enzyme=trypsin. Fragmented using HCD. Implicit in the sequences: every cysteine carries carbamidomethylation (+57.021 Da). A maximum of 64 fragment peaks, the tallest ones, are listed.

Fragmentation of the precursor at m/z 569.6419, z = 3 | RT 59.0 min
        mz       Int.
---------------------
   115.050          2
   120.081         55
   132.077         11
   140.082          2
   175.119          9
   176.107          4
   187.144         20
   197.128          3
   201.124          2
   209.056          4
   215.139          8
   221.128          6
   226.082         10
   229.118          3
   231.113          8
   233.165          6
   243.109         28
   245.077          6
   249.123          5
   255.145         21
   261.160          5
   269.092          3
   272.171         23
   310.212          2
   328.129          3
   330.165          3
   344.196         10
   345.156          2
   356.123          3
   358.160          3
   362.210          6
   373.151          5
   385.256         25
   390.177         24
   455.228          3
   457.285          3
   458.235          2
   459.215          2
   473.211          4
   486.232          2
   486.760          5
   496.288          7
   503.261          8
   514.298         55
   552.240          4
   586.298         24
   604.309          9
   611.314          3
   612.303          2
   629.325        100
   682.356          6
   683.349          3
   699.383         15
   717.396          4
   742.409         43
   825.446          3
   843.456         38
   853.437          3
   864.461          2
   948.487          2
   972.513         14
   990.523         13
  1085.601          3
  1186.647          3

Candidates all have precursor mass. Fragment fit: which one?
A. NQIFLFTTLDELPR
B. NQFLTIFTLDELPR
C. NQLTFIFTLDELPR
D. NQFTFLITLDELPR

Best fit: B
Count the b and y ions that match: 10 for A, 14 for B, 12 for C and 10 for D.

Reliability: 0.99
Peak annotations: 120.081 imm. F; 175.119 y1; 187.144 internal LT-CO; 197.128 internal LT-H2O; 201.124 internal LD-CO; 215.139 internal LT; 221.128 internal FT-CO; 226.082 b2-NH3; 229.118 internal LD; 231.113 internal FT-H2O; 233.165 internal FL-CO; 243.109 b2; 245.077 internal DE; 249.123 internal FT; 255.145 y2-NH3; 261.160 internal FL; 272.171 y2; 330.165 internal TLD; 344.196 internal FLT-H2O; 358.160 internal LDE; 362.210 internal FLT; 373.151 b3-NH3; 385.256 y3; 390.177 b3; 486.232 b4-NH3; 486.760 y8-H2O^2+; 496.288 y4-H2O; 503.261 b4; 514.298 y4; 586.298 b5-H2O; 604.309 b5; 611.314 y5-H2O; 612.303 y5-NH3; 629.325 y5; 699.383 b6-H2O; 717.396 b6; 742.409 y6; 825.446 y7-H2O; 843.456 y7; 864.461 b7; 948.487 b8-NH3; 972.513 y8-H2O; 990.523 y8; 1085.601 y9-H2O; 1186.647 y10-H2O